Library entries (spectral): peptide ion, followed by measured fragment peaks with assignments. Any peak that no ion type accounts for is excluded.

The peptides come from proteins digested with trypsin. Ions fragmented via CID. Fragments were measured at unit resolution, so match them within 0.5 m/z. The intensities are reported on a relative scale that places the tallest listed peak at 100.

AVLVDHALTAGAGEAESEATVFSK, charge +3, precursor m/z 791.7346
381.2   41 (y3)
581.3   30 (y5)
652.3   23 (y6)
688.8   20 (b15²⁺)
753.4   44 (b16²⁺)
819.5   16 (b8)
850.3   15 (y8-H2O)
852.6   23 (b18-H2O²⁺)
861.6   39 (b18²⁺)
868.5   22 (y8)
938.7   25 (y19²⁺ or b20-H2O²⁺)
947.6   44 (b20²⁺)
979.4   22 (y9-H2O)
988.2   100 (b21-H2O²⁺)
991.6   15 (b10)
997.3   95 (y9 or b21²⁺)
1070.7   57 (b22²⁺)
Assignment confidence: almost certain, 99%

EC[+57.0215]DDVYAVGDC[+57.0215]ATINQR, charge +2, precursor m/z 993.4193
530.2   9 (y4)
601.2   8 (b5-H2O)
631.4   12 (y5)
702.2   14 (y6)
764.2   10 (b6-H2O)
782.3   7 (b6)
835.3   22 (b7-H2O)
853.3   14 (b7)
934.3   18 (b8-H2O)
952.2   65 (b8)
953.3   27 (b8 13C)
977.4   19 (y8)
1034.4   100 (y9)
1035.4   35 (y9 13C)
1133.5   21 (y10)
1204.6   27 (y11)
1205.6   13 (y11 13C)
1367.6   28 (y12)
1368.5   7 (y12 13C)
1551.7   9 (b14-H2O)
1569.6   9 (b14)
Assignment confidence: almost certain, 99%